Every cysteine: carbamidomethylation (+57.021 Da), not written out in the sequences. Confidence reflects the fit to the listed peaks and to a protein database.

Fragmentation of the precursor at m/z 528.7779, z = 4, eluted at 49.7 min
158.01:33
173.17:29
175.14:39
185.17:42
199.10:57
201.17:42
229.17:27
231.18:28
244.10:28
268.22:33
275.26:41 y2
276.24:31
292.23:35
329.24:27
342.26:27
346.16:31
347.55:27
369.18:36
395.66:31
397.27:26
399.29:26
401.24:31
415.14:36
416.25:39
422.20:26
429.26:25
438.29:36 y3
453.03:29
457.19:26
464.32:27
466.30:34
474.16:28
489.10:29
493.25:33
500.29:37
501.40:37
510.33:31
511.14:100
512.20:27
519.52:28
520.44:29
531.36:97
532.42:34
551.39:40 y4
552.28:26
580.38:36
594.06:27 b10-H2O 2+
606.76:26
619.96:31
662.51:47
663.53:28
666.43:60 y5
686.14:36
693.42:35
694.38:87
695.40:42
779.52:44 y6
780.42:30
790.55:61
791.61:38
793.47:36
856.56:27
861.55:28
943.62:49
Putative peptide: TQM[+15.9949]QKELLDTELDLYKK - 90%
PTMs: oxidation on M3
Precursor mass error: +0.2 ppm
Matched intensity: 11%
Bonds covered: 5 of 16
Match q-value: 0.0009
Species: Mus musculus
Precursor neutral mass: 2111.082 Da

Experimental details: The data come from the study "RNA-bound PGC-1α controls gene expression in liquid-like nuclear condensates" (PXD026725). Organism(s): Mus musculus. enzyme=trypsin. Expect fragment mass errors of up to 0.5 m/z.